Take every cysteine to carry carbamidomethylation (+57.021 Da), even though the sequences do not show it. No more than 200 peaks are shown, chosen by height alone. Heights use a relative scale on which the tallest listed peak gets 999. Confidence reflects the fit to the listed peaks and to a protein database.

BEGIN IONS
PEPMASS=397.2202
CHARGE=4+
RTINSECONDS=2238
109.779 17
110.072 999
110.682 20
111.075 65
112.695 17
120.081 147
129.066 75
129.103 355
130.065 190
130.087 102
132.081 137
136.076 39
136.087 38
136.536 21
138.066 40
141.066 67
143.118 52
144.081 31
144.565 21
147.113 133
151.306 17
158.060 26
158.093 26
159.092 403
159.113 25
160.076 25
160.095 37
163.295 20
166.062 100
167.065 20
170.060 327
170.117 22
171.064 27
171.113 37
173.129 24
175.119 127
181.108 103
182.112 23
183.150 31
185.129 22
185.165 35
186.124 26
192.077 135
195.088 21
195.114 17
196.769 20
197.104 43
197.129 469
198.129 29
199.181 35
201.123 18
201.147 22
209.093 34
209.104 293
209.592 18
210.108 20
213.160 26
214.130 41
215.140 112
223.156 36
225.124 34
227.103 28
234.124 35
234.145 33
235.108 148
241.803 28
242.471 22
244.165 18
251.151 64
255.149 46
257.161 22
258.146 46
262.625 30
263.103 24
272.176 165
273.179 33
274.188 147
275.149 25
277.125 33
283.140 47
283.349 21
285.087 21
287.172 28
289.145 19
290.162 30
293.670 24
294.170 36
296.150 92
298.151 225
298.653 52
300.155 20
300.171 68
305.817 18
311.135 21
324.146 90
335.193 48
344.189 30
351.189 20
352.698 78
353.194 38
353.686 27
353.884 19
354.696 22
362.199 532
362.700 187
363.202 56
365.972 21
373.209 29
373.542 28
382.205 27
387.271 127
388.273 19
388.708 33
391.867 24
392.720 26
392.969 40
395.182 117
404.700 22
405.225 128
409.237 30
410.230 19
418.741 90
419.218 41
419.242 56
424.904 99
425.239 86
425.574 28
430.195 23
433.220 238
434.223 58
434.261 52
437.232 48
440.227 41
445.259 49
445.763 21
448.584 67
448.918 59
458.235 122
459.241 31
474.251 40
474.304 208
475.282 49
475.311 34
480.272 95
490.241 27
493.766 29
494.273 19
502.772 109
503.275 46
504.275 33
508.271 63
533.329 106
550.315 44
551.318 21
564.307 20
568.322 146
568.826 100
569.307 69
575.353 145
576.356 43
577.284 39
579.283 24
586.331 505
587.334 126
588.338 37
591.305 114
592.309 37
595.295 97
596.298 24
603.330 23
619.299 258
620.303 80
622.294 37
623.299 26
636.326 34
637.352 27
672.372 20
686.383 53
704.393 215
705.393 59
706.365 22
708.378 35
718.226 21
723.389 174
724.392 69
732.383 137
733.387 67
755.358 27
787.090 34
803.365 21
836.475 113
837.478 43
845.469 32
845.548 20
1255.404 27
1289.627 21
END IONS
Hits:
1. ELAHWIIHGRPEK [99%]
Modified residues: none; Intensity explained: 54%; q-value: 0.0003; From protein: Sarcosine dehydrogenase, mitochondrial (sardh, A0A8C4NZ72); Residues: 420-432; Order not shown by the fragments: E1-L2, P11-E12
Assigned peaks:
mz,ion
147.11,y(1)
373.21,y(3)
586.33,y(5)
293.67,y(5)^2+
723.39,y(6)
362.20,y(6)^2+
241.80,y(6)^3+
836.48,y(7)
418.74,y(7)^2+
475.28,y(8)^2+
568.32,y(9)^2+
424.90,y(10)^3+
672.37,y(11)^2+
448.58,y(11)^3+
353.19,b(9)^3+
405.23,b(10)^3+
129.10,y(1)-18
130.09,y(1)-17
258.15,y(2)-18
569.31,y(5)-17
706.37,y(6)-17
353.69,y(6)-17^2+
410.23,y(7)-17^2+
225.12,b(2)-18
433.22,b(4)-18
619.30,b(5)-18
732.38,b(6)-18
845.47,b(7)-18
215.14,a(2)
392.72,precursor-18^4+
392.97,precursor-17^4+
181.11,int(AH-28)
185.13,int(LA)
195.09,int(HG)
209.09,int(PE-18)
209.10,int(AH)
214.13,int(GR)
223.16,int(IH-28)
227.10,int(PE)
251.15,int(IH)
272.18,int(WI-28)
296.15,int(HW-28)
300.17,int(WI)
324.15,int(HW)
351.19,int(HGR)
395.18,int(AHW)
437.23,int(HWI)
440.23,int(GRPE)
508.27,int(LAHW)
550.32,int(HWII)
110.07,imm H
159.09,imm W
111.08,imm H iso1
160.10,imm W iso1
182.11,int(AH-28) iso1
210.11,int(AH) iso1
273.18,int(WI-28) iso1
362.70,y(6)^2+ iso1
363.20,y(6)^2+ iso2
419.24,y(7)^2+ iso1
425.24,y(10)^3+ iso1
425.57,y(10)^3+ iso2
434.22,b(4)-18 iso1
448.92,y(11)^3+ iso1
551.32,int(HWII) iso1
568.83,y(9)^2+ iso1
587.33,y(5) iso1
588.34,y(5) iso2
620.30,b(5)-18 iso1
724.39,y(6) iso1
733.39,b(6)-18 iso1
837.48,y(7) iso1

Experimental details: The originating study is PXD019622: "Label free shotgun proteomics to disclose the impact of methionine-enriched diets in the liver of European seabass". The sample was taken from Dicentrarchus labrax. Conditions of this sample: material: liver; time: 85 days of feeding. The protein sample was treated with trypsin for digestion. Data acquired on Q Exactive.